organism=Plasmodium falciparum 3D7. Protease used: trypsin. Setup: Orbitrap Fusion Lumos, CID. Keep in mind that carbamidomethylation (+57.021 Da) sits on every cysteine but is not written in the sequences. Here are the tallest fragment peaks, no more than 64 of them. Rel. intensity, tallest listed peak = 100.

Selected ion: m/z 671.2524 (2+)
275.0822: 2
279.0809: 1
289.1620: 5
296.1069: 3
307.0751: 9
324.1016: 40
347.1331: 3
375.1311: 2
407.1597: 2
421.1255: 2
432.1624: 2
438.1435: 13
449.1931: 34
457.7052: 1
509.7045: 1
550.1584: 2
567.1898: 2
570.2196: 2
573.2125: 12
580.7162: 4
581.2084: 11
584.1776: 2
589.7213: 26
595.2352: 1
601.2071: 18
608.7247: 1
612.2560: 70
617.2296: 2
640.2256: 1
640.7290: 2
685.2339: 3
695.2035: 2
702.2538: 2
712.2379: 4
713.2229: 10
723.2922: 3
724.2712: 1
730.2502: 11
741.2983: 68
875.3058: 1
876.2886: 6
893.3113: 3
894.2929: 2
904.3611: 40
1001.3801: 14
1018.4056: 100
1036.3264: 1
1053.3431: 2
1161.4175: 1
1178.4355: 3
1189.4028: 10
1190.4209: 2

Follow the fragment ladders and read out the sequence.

Precursor (2+) at m/z 671.2524: neutral mass 1340.490 Da.

y-ion ladder, read starting at the C-terminus, from H2O plus a proton (19.018):
y2 289.1620: +270.1442 = tentatively N + R, order unknown
y3 449.1931: +160.0311 = C(+57.02)
y4 612.2560: +163.0629 = Y
y5 741.2983: +129.0423 = E
y6 904.3611: +163.0628 = Y
y7 1018.4056: +114.0445 = N
y8 1178.4355: +160.0299 = C(+57.02)
What is left from the last y ion to MH+: 163.06 = Y

The b series goes from the N-terminus, and its starting value is a proton (1.007):
b2 324.1016: +323.0943 = tentatively C(+57.02) + Y, order unknown
b3 438.1435: +114.0419 = N
b4 601.2071: +163.0636 = Y
b5 730.2502: +129.0431 = E
b6 893.3113: +163.0611 = Y
b7 1053.3431: +160.0318 = C(+57.02)
Delta (MH+ - H2O - last b): 270.14 = tentatively N + R, order unknown

That gives YCNYEYC<gap 270.1442>; these steps do not settle the rest.

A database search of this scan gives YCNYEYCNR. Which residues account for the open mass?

270.1442 Da is NR, whose residues add up to 270.144.
The peptide's calculated mass is 1340.491 Da.

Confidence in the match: confident, 99%
Peaks accounted for:
  1018.4056 y7
  612.2560 y4
  741.2983 y5
  324.1016 b2
  904.3611 y6
  449.1931 y3
  589.7213 y8++
  601.2071 b4
  1001.3801 y7-NH3
  438.1435 b3
  573.2125 a4
  730.2502 b5
  581.2084 y8-NH3++
  713.2229 b5-NH3
  876.2886 b6-NH3
  289.1620 y2
  712.2379 b5-H2O
  580.7162 y8-H2O++
  893.3113 b6
  723.2922 y5-H2O
  296.1069 a2
  1178.4355 y8
  567.1898 int(CNYE)
  570.2196 int(NYEY)
  275.0822 int(CN)
  584.1776 b4-NH3
  432.1624 y3-NH3
  702.2538 a5
  1053.3431 b7
  509.7045 y7++
  595.2352 y4-NH3
  1036.3264 b7-NH3
  724.2712 y5-NH3
  875.3058 b6-H2O
  1161.4175 y8-NH3